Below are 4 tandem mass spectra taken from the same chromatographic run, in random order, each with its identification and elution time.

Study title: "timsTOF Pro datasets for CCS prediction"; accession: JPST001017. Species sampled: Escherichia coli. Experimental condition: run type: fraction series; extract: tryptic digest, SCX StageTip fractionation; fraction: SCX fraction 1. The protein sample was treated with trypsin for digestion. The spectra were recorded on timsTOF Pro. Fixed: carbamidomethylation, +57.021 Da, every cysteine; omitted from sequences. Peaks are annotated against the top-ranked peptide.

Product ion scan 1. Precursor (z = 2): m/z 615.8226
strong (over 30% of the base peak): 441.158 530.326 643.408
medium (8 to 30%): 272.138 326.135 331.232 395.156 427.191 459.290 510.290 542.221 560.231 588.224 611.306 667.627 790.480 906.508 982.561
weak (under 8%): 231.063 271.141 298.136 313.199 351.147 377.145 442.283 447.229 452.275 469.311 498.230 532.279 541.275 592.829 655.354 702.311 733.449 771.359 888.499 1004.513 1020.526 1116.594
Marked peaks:
331.23: y3
459.29: y4
530.33: y5
643.41: y6
790.48: y7
1020.53: y9
326.14: b3
441.16: b4
588.22: b5
298.14: a3
560.23: a5
271.14: internal AQA
Putative peptide: (pyro)-QVDDFLAQALK (0.99)
Eluted at 84.5 min

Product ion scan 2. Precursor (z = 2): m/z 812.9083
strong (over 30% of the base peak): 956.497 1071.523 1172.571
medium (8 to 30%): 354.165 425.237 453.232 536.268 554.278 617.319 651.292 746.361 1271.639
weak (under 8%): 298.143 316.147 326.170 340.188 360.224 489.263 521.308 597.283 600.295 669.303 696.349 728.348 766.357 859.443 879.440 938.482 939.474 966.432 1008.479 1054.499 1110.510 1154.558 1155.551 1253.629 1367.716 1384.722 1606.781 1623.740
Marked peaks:
360.22: y3
489.26: y4
617.32: y5
746.36: y6
859.44: y7
956.50: y8
1071.52: y9
536.27: y9++
1172.57: y10
1271.64: y11
1384.72: y12
354.17: b3
453.23: b4
554.28: b5
669.30: b6
766.36: b7
879.44: b8
1008.48: b9
600.30: y5-NH3
728.35: y6-H2O
938.48: y8-H2O
939.47: y8-NH3
1054.50: y9-NH3
1154.56: y10-H2O
1155.55: y10-NH3
1253.63: y11-H2O
651.29: b6-H2O
326.17: a3
425.24: a4
316.15: internal VTD
597.28: internal PLEQE
696.35: internal PLEQEV
Putative peptide: (pyro)-QEIVTDPLEQEVNK (0.99)
Eluted at 65.4 min

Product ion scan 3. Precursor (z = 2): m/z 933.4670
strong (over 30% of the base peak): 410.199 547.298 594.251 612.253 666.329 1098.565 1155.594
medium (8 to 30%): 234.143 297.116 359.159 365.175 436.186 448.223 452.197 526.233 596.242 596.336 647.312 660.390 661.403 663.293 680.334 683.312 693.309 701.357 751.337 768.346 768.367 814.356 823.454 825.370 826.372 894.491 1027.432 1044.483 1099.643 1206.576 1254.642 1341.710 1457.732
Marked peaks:
234.14: y2
547.30: y5
660.39: y6
823.45: y7
894.49: y8
1098.57: y10
1155.59: y11
1254.64: y12
1341.71: y13
297.12: b3
410.20: b4
612.25: b6
768.35: b8
825.37: b9
594.25: b6-H2O
693.31: b7-H2O
Putative peptide: (pyro)-QGQLDSVGGFAYLAELSK (0.99)
Eluted at 91.4 min

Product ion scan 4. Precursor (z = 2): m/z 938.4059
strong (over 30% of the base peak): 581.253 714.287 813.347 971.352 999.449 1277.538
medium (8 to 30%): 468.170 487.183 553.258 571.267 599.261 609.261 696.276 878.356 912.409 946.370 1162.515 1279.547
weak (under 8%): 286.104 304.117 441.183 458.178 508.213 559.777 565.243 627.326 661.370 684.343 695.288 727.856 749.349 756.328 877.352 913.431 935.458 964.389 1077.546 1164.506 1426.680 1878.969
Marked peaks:
508.21: y4
609.26: y5
756.33: y6
813.35: y7
912.41: y8
999.45: y9
1162.52: y10
1277.54: y11
599.26: b6
714.29: b7
877.35: b8
964.39: b9
749.35: y7-CH4SO
468.17: b5-H2O
581.25: b6-H2O
696.28: b7-H2O
946.37: b9-H2O
571.27: a6
Putative peptide: (pyro)-QASDTIDYSVGFTDM(ox)AR (0.99)
Eluted at 64.1 min